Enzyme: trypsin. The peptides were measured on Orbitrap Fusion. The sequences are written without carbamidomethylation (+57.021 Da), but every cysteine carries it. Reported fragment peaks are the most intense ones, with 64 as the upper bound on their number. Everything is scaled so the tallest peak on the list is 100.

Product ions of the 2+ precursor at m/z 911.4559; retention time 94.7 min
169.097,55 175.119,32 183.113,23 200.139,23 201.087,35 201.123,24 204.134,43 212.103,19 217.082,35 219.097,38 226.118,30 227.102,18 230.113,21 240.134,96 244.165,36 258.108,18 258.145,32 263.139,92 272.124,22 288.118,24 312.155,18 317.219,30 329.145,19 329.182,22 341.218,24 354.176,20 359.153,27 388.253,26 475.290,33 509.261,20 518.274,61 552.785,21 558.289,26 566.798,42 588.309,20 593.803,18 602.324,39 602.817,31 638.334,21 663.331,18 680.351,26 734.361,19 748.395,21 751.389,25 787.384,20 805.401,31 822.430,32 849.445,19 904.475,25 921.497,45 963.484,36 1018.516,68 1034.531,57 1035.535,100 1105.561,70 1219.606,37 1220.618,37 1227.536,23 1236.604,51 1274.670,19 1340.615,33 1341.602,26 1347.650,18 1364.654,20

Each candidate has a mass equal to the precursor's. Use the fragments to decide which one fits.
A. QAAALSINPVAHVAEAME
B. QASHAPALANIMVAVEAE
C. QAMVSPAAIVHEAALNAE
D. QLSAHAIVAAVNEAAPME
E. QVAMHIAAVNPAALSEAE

Choice E, QVAMHIAAVNPAALSEAE. Compare the matched b and y ions: 0 for A, 2 for B, 3 for C, 1 for D and 11 for E.

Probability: 0.99
Ions assigned: a2 200.139, y2-H2O 201.087, y2 219.097, internal-PAA 240.134, internal-SEA 288.118, internal-NPAA 354.176, b10-H2O++ 509.261, b10++ 518.274, b11-NH3++ 558.289, b11++ 566.798, b12-NH3++ 593.803, b12++ 602.324, b6-NH3 663.331, b6 680.351, b7-NH3 734.361, b7 751.389, y8 787.384, b8-NH3 805.401, b8 822.430, b9-NH3 904.475, b9 921.497, b10-NH3 1018.516, b10 1035.535, b13 1274.670